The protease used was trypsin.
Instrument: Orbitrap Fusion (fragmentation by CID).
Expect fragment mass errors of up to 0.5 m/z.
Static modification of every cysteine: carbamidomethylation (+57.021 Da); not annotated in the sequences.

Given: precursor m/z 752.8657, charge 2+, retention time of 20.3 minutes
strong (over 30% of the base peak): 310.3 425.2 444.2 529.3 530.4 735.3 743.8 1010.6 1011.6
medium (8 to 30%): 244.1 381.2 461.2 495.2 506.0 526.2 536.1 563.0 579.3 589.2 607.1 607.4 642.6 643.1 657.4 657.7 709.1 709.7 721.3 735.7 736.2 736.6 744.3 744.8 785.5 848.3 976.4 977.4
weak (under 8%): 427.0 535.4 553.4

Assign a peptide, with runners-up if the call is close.
* YGCNPQQKPASVR | 99%

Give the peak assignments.
y5 (529.3); y9 (1010.6); y9 13C (1011.6); precursor-18^2 (743.8); y5 13C (530.4); y6 (657.4); b8 (976.4); y7 (785.5); y9^2 (506.0); b3 (381.2); y11^2 (643.1); b4 (495.2); y10^2 (563.0); b7 (848.3)

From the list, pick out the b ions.
b3, b4, b7 and b8.

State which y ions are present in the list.
y5, y6, y7, y9, y10 and y11.

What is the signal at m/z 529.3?
The signal at m/z 529.3 corresponds to y5, namely the last 5 residues (PASVR), charge 1+.